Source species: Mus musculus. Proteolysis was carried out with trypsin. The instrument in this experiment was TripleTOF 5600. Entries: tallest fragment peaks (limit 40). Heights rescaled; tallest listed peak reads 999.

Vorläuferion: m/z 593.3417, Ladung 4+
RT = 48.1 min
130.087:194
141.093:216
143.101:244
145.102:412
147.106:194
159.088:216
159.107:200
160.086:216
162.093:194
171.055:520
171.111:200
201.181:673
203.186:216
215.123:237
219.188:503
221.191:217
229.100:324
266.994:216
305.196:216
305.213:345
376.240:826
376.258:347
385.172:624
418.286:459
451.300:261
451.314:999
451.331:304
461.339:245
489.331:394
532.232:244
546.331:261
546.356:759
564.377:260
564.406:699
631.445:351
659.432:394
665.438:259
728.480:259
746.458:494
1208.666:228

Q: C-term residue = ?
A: The residue is lysine (K).

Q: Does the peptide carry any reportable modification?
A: Yes. What should be reported: an iTRAQ 8-plex tag on the N-terminus and an iTRAQ 8-plex tag on K17.

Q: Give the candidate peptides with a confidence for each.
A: [iTRAQ8plex]-AIGLSPMSFPTADLTLK[iTRAQ8plex]
Conf.: 0.99

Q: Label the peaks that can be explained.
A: 451.314 (y1), 564.406 (y2), 665.438 (y3), 376.240 (b1), 489.331 (b2), 546.356 (b3), 659.432 (b4), 746.458 (b5), 1208.666 (b9), 461.339 (a2), 385.172 (internal PTAD)

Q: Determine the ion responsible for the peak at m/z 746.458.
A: Ion b5 is the peak at m/z 746.458: the first 5 residues (AIGLS), charge 1+.

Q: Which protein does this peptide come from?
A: Protein PRRC2B (Prrc2b, Q7TPM1), residues 1155 to 1171.

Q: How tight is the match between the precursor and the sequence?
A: Expected m/z 593.3445; deviation -4.8 ppm.